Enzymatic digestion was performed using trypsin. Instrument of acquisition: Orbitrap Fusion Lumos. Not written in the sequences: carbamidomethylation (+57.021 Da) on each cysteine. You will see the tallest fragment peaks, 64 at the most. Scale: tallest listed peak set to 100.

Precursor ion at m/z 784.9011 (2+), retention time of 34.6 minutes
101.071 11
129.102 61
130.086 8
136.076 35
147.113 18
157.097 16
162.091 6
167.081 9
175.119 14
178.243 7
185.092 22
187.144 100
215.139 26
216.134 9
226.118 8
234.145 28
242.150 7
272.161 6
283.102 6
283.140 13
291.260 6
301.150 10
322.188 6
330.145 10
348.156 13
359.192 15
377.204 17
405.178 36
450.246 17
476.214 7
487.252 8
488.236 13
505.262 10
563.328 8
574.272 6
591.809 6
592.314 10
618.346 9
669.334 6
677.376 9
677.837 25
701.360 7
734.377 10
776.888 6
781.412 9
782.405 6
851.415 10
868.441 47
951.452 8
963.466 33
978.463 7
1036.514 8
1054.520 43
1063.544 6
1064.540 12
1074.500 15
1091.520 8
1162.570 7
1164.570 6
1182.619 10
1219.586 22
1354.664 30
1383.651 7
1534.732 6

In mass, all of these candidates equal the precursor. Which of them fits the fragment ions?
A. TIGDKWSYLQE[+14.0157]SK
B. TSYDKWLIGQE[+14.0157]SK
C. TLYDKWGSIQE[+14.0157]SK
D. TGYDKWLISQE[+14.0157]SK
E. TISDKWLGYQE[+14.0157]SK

TIGDKWSYLQE[+14.0157]SK, candidate A.

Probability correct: 0.90
What each peak is: a_2 187.144, y_1-18 129.102, y_7 868.441, y_8 1054.520, immonium Y 136.076, y_11 1354.664, y_2 234.145, b_2 215.139, y_11^2 677.837, y_1 147.113, y_3 377.204, y_3-18 359.192, y_4-17 488.236, b_9 1064.540, immonium Q 101.071, y_12^2 734.377, int. GDK 301.150, y_7-17 851.415, y_4 505.262, y_9 1182.619, y_2-18 216.134, y_5 618.346, y_6 781.412, y_1-17 130.086, b_8 951.452, y_8-18 1036.514, y_4-18 487.252, b_6 701.360, int. LQ 242.150, b_3 272.161, y_9^2 591.809